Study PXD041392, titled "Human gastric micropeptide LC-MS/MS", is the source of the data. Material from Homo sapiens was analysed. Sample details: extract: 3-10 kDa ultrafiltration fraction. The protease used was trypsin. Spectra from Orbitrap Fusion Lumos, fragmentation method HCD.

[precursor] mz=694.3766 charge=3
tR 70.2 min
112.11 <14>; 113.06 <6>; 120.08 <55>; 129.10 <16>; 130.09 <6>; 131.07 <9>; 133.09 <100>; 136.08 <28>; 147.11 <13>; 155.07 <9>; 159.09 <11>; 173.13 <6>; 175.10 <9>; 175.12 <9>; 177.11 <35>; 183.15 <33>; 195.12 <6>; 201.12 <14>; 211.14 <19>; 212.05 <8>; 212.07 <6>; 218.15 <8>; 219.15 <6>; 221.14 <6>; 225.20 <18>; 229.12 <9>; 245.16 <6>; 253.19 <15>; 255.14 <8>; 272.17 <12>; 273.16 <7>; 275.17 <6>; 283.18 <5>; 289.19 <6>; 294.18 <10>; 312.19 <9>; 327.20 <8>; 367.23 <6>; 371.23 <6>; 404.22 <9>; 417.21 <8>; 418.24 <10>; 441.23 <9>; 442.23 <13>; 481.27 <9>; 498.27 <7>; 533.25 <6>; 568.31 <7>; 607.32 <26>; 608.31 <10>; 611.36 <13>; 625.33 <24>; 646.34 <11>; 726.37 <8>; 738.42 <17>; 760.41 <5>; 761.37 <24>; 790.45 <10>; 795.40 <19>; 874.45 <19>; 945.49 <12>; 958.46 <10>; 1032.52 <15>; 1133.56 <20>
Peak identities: y1 (147.11) | y2 (218.15) | y3 (289.19) | y4 (404.22) | y5 (533.25) | y6 (646.34) | y7 (761.37) | y8 (874.45) | y9 (945.49) | y10 (1032.52) | y11 (1133.56) | b2 (253.19) | b3 (367.23) | b4 (481.27) | b5 (568.31) | b6 (625.33) | b7 (738.42) | y1-H2O (129.10) | y1-NH3 (130.09) | y2-NH3 (201.12) | b6-H2O (607.32) | a1 (112.11) | a2 (225.20) | int PIT-H2O (294.18) | int PIT (312.19)
Best candidate: [Delta:H(2)C(2)]-ILNNSGLPITSAIDLEDAAK (fairly confident)
PTMs: an acetaldehyde adduct on the N-terminus | Monoisotopic mass: 2080.1052 Da | Share of listed intensity explained: 38% | Bonds covered: 17 of 19 | From protein: Succinate--CoA ligase [GDP-forming] subunit beta, mitochondrial (SUCLG2, Q96I99) | Position in protein: 404-423 | Observed mass: 2080.108 Da | Stretches of unproven order: I1-L2, P8-I9